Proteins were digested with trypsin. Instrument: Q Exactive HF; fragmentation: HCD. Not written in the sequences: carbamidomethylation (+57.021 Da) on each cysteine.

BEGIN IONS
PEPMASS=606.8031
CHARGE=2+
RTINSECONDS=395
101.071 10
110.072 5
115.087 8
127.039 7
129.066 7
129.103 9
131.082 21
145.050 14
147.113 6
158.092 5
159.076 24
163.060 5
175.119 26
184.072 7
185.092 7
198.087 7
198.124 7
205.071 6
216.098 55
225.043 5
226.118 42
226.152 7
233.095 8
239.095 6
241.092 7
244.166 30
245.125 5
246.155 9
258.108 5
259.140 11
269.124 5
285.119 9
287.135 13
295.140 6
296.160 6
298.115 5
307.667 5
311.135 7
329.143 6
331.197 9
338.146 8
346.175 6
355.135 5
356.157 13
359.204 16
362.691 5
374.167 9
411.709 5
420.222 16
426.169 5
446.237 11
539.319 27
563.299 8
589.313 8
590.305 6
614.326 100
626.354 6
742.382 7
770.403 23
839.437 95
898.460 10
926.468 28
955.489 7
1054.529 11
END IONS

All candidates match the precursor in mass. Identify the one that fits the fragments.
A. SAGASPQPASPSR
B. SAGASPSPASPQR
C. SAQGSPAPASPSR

A

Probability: 0.99
Peak assignments: Q immonium at 101.071; int AG at 129.066; a2 at 131.082; y1-NH3 at 158.092; b2 at 159.076; y1 at 175.119; int SP at 185.092; b3-H2O at 198.087; int PQ-CO at 198.124; b3 at 216.098; int PQ at 226.118; y2-NH3 at 245.125; a4 at 259.140; b4-H2O at 269.124; b4 at 287.135; y6 2+ at 307.667; a5 at 346.175; b5-H2O at 356.157; y3 at 359.204; y7-H2O 2+ at 362.691; b5 at 374.167; y8-NH3 2+ at 411.709; y8 2+ at 420.222; y4 at 446.237; y6 at 614.326; y7 at 742.382; y8 at 839.437; y9 at 926.468; y11 at 1054.529